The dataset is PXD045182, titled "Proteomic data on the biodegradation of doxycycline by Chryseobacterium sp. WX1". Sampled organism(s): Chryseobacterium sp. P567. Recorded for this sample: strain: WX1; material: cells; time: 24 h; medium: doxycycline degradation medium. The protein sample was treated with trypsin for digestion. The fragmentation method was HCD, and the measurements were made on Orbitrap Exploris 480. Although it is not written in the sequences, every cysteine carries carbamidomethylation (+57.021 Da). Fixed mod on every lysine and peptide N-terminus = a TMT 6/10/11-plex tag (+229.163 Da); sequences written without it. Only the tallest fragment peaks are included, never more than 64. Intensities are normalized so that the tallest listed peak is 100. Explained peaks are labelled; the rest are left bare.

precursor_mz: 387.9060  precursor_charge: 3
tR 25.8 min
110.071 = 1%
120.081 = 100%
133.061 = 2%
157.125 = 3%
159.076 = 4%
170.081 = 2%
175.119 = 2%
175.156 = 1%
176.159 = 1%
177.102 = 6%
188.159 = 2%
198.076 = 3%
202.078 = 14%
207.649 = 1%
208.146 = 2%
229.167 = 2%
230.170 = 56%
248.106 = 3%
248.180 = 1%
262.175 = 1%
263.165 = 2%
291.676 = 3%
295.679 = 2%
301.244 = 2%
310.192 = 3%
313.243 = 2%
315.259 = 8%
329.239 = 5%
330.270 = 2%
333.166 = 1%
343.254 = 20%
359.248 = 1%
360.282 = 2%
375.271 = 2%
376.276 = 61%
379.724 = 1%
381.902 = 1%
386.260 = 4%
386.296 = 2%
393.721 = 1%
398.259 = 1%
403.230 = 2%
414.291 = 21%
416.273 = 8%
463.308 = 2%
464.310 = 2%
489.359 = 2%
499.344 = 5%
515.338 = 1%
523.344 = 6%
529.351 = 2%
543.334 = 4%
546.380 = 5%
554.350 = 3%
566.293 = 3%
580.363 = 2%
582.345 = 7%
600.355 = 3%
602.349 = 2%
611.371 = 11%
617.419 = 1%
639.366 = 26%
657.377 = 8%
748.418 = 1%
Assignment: not identified